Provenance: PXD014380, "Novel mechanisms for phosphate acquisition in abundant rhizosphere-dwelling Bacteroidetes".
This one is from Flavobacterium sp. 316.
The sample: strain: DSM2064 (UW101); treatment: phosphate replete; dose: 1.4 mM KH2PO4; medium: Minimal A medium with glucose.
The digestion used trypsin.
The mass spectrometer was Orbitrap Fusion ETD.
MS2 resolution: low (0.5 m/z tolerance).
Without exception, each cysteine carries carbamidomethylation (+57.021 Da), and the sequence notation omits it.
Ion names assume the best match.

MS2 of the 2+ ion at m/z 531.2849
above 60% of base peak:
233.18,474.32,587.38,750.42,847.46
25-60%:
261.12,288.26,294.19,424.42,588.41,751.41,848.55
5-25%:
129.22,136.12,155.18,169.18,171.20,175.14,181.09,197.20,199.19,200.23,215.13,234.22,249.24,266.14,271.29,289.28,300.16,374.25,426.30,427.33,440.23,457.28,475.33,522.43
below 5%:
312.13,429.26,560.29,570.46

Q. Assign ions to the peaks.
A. y1+ +R 175.14, y2+ +I 288.26, y4+ +GE 474.32, y5+ +L 587.38, y6+ +Y 750.42, y7+ +P 847.46, y7++ 424.42, b2+ +[+42.0106]-AT 215.13, b3+ +P 312.13, y2-NH3+ 271.29, b2-H2O+ 197.20, b3-H2O+ 294.19, a5+ 560.29, b4-H2O+ or y4-NH3+ 457.28, precursor-H2O++ 522.43, Imm-Y 136.12, y6+ 13C 751.41, y7+ 13C 848.55

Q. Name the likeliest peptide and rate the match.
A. [+42.0106]-ATPYLGEIR
Confidence: firm

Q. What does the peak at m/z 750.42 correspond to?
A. m/z 750.42 is y6+: the last 6 residues (YLGEIR), charge 1+.